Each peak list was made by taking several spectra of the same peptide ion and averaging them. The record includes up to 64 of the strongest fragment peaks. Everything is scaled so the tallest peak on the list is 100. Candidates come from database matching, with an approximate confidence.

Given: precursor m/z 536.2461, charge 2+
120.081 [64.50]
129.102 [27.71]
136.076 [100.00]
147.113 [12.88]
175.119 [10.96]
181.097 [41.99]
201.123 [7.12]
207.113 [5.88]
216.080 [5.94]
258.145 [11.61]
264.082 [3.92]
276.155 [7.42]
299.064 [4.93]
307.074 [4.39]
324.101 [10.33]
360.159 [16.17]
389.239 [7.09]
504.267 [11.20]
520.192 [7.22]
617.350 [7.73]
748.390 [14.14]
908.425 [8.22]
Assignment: YC[+57.0215]MIDIEK
Reliability: 99%
Alternative assignments: nothing close
Mods: carbamidomethylation on C2
Monoisotopic mass: 1070.4777 Da
Bonds covered: 7 of 7
Species: Homo sapiens
Peak assignments:
ion	m/z
y1	147.113
y2	276.155
y3	389.239
y4	504.267
y5	617.350
y6	748.390
y7	908.425
b2	324.101
y1-H2O	129.102
y2-H2O	258.145
internal-MID	360.159
internal-C[+57.0215]MID	520.192
imm(Y)	136.076

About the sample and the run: Organism of origin: Homo sapiens. The technique used to fragment the peptides was HCD.